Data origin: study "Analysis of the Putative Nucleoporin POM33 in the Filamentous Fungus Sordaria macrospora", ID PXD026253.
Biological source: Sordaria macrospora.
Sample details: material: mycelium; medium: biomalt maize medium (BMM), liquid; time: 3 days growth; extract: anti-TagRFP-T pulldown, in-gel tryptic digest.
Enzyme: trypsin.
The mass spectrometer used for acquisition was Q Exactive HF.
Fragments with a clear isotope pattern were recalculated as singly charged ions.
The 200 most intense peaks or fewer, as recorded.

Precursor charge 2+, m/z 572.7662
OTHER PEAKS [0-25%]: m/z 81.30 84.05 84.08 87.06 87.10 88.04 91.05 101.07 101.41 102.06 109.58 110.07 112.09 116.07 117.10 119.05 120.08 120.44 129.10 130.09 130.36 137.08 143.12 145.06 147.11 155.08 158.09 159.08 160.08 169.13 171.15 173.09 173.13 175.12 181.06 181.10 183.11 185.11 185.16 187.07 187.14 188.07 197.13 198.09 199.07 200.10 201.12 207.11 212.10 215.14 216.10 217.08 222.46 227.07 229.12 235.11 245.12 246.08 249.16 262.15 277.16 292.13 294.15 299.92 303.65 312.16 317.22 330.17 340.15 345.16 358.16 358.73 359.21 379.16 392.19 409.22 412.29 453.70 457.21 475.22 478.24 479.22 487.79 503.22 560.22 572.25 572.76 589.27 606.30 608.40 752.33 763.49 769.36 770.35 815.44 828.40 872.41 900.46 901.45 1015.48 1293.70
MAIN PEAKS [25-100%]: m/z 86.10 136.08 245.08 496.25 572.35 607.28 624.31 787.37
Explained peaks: 175.12 is y1, 262.15 is y2, 409.22 is y3, 496.25 is y4, 624.31 is y5, 787.37 is y6, 900.46 is y7, 1015.48 is y8, 245.08 is b2, 358.16 is b3, 158.09 is y1-NH3, 245.12 is y2-NH3, 392.19 is y3-NH3, 478.24 is y4-H2O, 479.22 is y4-NH3, 606.30 is y5-H2O, 607.28 is y5-NH3, 303.65 is y5-H2O++, 769.36 is y6-H2O, 770.35 is y6-NH3, 227.07 is b2-H2O, 340.15 is b3-H2O, 503.22 is b4-H2O, 102.06 is a1, 217.08 is a2, 330.17 is a3, 198.09 is int QS-H2O, 201.12 is int DL-CO, 207.11 is int SF-CO, 216.10 is int QS, 229.12 is int DL, 235.11 is int SF, 249.16 is int LY-CO, 277.16 is int LY, 292.13 is int YQ, 379.16 is int YQS, 84.05 is imm. E-H2O, 86.10 is imm. L/I, 88.04 is imm. D, 101.07 is imm. Q, 112.09 is imm. R-NH3, 120.08 is imm. F, 136.08 is imm. Y, 87.10 is imm. L/I isotope, 137.08 is imm. Y isotope, 246.08 is b2 isotope
Proposed peptides:
* EDLYQSFSR (near certain, 99%)
PTMs: none
Chemical formula: C50H73N13O18
Error: -1.6 ppm
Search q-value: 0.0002
Source protein: Elongation factor 2 (SMACR_00852, A0A8S9A7J5)
Protein positions: 174-182
Taxon: Sordaria macrospora
Precursor neutral mass: 1143.518 Da
Stretches of unproven order: none